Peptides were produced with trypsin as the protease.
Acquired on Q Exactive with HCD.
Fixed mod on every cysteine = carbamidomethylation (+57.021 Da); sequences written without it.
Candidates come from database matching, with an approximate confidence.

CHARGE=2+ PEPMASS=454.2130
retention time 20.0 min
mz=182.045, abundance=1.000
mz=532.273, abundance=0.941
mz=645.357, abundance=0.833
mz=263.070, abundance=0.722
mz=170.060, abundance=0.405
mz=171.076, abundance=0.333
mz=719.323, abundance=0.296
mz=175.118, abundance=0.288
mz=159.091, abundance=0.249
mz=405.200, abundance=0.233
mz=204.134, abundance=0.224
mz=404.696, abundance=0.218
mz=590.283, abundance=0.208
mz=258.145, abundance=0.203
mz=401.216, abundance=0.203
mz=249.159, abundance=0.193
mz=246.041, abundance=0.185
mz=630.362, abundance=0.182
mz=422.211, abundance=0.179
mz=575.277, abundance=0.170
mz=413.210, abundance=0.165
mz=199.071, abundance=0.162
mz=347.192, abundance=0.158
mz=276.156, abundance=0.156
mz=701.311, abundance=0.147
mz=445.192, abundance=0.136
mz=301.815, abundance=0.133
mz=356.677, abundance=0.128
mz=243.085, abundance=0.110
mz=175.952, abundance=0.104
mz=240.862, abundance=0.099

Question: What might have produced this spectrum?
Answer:
  DM(ox)LGQAEK: 0.99

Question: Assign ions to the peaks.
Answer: 199.071: b2-64 | 258.145: y2-18 | 263.070: b2 | 276.156: y2 | 347.192: y3 | 422.211: parent-64^2 | 532.273: y5 | 645.357: y6

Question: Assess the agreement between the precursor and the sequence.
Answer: The theoretical value, m/z 454.2131, yields a relative error of -0.3 ppm.